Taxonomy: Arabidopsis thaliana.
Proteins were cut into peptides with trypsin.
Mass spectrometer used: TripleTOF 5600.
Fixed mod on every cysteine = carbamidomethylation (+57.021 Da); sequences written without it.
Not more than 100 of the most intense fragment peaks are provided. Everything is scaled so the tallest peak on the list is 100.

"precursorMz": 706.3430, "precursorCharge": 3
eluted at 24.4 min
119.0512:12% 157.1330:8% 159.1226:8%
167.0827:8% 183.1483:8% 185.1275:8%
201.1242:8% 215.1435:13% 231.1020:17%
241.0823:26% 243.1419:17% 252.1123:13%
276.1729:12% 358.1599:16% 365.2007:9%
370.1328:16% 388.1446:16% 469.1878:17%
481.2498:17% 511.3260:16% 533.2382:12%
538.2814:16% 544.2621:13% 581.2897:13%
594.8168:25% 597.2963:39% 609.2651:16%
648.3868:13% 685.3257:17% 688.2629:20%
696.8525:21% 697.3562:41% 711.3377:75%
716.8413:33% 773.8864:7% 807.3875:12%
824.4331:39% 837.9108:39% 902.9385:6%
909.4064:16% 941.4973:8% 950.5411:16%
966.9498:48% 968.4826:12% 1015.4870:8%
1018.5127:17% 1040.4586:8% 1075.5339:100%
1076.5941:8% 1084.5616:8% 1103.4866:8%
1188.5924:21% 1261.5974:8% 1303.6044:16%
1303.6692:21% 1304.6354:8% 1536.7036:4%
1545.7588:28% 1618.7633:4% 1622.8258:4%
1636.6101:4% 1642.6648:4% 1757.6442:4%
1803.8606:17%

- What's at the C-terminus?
  That is arginine (R).

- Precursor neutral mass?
  First m/z − 1.00728, then × 3: 2116.007 Da.

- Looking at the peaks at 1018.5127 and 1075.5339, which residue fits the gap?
  The peaks are 57.0212 apart, matching glycine (G) with residue mass 57.0215.

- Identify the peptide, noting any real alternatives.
  ALEEEIEDIGGHLNAYTSR, probability 99%

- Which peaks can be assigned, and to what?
  157.1330: a2
185.1275: b2
358.1599: internal-IED
481.2498: y8^2
594.8168: y11^2
597.2963: y5
711.3377: y6
716.8413: y13^2
807.3875: y7-NH3
824.4331: y7
837.9108: y15^2
966.9498: y17^2
1018.5127: y9
1075.5339: y10
1188.5924: y11
1545.7588: y14
1803.8606: y16

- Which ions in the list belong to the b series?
  b2.